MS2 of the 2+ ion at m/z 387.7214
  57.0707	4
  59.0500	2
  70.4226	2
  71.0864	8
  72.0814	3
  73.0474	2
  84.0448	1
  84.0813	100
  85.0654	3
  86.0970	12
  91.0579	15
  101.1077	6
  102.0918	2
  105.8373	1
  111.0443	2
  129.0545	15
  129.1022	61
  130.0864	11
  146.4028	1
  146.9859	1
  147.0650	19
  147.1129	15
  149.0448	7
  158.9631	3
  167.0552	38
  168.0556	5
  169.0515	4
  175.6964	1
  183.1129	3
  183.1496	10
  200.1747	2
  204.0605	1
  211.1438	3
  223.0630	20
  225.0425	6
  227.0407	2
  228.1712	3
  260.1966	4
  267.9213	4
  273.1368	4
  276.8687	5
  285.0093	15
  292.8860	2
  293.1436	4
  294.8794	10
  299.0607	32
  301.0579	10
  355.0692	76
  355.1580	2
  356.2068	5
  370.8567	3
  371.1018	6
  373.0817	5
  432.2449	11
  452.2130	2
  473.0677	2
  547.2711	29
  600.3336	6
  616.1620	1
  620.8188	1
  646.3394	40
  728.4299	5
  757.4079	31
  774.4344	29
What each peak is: 147.11 (y1) | 260.20 (y2) | 432.24 (y4) | 547.27 (y5) | 646.34 (y6) | 228.17 (b2) | 129.10 (y1-18) | 130.09 (y1-17) | 211.14 (b2-17) | 101.11 (a1) | 200.17 (a2) | 774.43 (parent) | 72.08 (Imm-V) | 84.08 (Imm-K-17) | 86.10 (Imm-L/I)
Proposed peptide: KVDGS[+27.9949]IK (fairly confident, 90%)
Modifications: formylation on S5
Chemical formula: C33H59N9O12
Precursor mass error: -0.1 ppm
Cleavages seen: 5 of 6
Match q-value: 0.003
Observed mass: 773.428 Da
Order taken from the database: G4-S5

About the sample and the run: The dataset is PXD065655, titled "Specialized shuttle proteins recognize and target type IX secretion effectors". Source species: Flavobacterium johnsoniae. Sample details: strain: CJ1827 (streptomycin-resistant derivative of ATCC 17061); material: cell lysate; medium: Casitone Yeast Extract (CYE); extract: anti-GFP co-immunoprecipitation after DSSO cross-linking. Digestion protease: trypsin. Data were collected on Q Exactive Plus. Peaks come from MaxQuant's processed lists, in which most multiply charged fragments are given as 1+.